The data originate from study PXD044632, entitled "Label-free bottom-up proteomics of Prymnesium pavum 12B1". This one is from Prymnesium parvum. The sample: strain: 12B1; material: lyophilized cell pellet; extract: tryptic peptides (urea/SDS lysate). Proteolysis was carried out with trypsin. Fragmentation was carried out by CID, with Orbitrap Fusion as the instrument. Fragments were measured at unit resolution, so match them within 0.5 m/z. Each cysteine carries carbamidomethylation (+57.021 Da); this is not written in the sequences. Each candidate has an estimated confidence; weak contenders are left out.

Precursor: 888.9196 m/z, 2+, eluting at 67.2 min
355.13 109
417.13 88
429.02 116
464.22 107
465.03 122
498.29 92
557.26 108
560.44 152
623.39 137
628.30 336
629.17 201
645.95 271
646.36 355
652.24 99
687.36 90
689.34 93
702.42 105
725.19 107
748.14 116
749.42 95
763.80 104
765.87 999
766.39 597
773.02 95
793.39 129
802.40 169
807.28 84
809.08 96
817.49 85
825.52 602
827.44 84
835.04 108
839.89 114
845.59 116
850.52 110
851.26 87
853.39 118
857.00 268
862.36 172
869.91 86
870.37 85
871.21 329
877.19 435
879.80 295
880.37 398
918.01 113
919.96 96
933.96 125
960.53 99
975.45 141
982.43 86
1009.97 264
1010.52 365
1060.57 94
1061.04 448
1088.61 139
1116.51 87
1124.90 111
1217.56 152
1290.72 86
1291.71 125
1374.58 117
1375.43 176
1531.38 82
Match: FVPDTELSAQENAAER
Est. probability: 90%
Chemical formula: C75H117N21O29
Theoretical neutral mass: 1775.8326 Da
Bonds covered: 3 of 15
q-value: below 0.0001
From protein: ubiquitinyl hydrolase 1 (AB1Y20_015829, A0AB34K224)
Position in protein: 1511-1526
Organism: Prymnesium parvum
Residues the ladder does not order: F1-V2, P3-L7, S8-A9, Q10-R16
Peaks accounted for:
* 560.44 = y5 or b5
* 689.34 = y6 or b6
* 765.87 = y14 2+
* 802.40 = b7
* 817.49 = y7
* 880.37 = prec-H2O 2+
* 960.53 = b9
* 975.45 = y9
* 1060.57 = a10
* 1088.61 = y10 or b10
* 1217.56 = b11 or y11